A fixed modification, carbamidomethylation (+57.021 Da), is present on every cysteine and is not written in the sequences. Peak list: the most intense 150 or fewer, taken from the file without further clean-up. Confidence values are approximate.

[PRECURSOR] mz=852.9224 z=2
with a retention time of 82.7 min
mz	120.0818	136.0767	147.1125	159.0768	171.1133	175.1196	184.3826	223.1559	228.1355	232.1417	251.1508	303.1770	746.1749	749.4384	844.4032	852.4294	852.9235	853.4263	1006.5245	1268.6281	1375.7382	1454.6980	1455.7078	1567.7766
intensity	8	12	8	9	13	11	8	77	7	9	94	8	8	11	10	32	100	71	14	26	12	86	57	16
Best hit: HLGEFDQEFSVLAGR
Confidence in the match: very high
Calculated mass: 1703.8267 Da | Precursor error: +2.1 ppm | Share of listed intensity explained: 86% | Bonds covered: 8 of 14 | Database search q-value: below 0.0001 | Species: Paracoccus denitrificans | Order not shown by the fragments: G3-E4, F5-D6, Q7-E8, F9-L12
Peak identities: 120.0818 (immonium F), 171.1133 (internal-LG), 175.1196 (y1), 223.1559 (a2), 232.1417 (y2), 251.1508 (b2), 303.1770 (y3), 749.4384 (y7), 844.4032 (precursor-NH3++), 852.9235 (precursor++), 853.4263 (precursor++ isotope), 1006.5245 (y9), 1268.6281 (y11), 1454.6980 (y13), 1455.7078 (y13 isotope), 1567.7766 (y14)

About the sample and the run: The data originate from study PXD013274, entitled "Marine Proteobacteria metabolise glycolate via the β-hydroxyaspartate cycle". Species sampled: Paracoccus denitrificans PD1222. Sample details: strain: PD1222; material: cells; time: mid-exponential phase; extract: SDS lysate, tryptic peptides (SP3). The enzyme used for digestion was trypsin. The mass spectrometer used for acquisition was Q Exactive.